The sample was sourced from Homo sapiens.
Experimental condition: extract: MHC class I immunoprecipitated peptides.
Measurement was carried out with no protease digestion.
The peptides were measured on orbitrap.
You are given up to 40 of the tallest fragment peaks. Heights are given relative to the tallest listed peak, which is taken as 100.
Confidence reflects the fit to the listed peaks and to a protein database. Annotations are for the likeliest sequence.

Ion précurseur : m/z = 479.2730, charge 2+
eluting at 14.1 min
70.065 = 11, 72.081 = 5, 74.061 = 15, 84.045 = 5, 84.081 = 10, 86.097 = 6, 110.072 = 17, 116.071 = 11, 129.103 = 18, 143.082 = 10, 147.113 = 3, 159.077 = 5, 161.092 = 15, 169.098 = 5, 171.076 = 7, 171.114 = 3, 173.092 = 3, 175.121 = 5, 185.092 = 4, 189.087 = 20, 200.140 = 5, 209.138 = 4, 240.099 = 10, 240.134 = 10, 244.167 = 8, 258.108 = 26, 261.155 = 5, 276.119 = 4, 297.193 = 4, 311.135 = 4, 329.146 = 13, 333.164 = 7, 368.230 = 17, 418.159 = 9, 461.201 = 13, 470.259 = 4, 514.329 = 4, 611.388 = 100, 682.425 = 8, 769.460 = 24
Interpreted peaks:
m/z 147.11: y1 +K
m/z 244.17: y2 +P
m/z 514.33: y5 +AAK
m/z 611.39: y6 +P
m/z 682.43: y7 +A
m/z 769.46: y8 +S
m/z 189.09: b2 +ST
m/z 276.12: b3 +S
m/z 129.10: y1-H2O
m/z 171.08: b2-H2O
m/z 258.11: b3-H2O
m/z 329.15: b4-H2O
m/z 161.09: a2
m/z 470.26: p-H2O^2
m/z 143.08: int(AA)
m/z 159.08: int(SA)
m/z 169.10: int(AP)
m/z 200.14: int(AK)
m/z 240.13: int(APA)
m/z 297.19: int(AKP)
m/z 368.23: int(PAAK)
m/z 70.07: imm P
m/z 74.06: imm T
m/z 84.08: imm K-NH3
ID: STSAPAAKPK (confidence 0.99)
Chemical formula: C41H72N12O14
Calculated mass: 956.5291 Da
Backbone bonds with an ion: 6 of 9
Organism: Homo sapiens
Neutral mass: 956.531 Da
Residues whose order the peaks leave open: S1-T2, A6-K8